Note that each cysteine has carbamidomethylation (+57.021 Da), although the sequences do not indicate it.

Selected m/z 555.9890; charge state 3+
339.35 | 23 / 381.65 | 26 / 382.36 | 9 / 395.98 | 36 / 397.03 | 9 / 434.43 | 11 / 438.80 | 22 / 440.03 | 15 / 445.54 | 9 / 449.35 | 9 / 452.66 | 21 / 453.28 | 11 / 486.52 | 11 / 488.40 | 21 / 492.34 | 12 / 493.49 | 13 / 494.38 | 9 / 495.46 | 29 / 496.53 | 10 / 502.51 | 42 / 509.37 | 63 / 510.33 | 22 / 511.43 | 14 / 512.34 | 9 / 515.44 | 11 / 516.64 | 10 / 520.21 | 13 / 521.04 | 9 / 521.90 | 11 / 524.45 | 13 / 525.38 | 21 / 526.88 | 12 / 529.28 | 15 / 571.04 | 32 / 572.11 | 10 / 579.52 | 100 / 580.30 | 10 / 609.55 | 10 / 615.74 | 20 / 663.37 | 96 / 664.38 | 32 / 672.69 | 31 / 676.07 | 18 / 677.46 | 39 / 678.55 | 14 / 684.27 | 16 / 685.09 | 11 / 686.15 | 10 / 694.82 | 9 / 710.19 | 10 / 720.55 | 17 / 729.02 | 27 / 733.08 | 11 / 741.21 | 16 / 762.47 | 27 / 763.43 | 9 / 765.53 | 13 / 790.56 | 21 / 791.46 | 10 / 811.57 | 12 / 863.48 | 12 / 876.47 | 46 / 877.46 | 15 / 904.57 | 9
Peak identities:
y4	434.43
y6	663.37
y7	762.47
y8	876.47
y8^2	438.80
y9^2	495.46
y11^2	579.52
y14^2	741.21
b5	509.37
b7	677.46
b7^2	339.35
b8	790.56
b8^2	395.98
b9	904.57
b10^2	502.51
b14^2	710.19
b5-NH3	492.34
b5 M+1	510.33
y6 M+1	664.38
b7 M+1	678.55
y7 M+1	763.43
b8 M+1	791.46
y8 M+1	877.46
Candidate: GKLPIPAINVNDSVTK
Confidence: 0.99
Alternative assignments: -
Modifications: none
Formula: C74H128N20O23
Precursor mass error: -0.6 ppm
Intensity explained: 55%
Cleavages seen: 8 of 15
From protein: Adenosylhomocysteinase (TCDM_07587, V5B9M2)
Position in protein: 170-185
Organism: Trypanosoma cruzi
Observed mass: 1664.945 Da

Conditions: The sample is from Trypanosoma cruzi Dm28c. Experimental condition: strain: Dm28c; treatment: pull-down bait TcSub2. Digestion was done with trypsin. Source instrument: LTQ Orbitrap XL ETD. Fragments were measured at unit resolution, so match them within 0.5 m/z.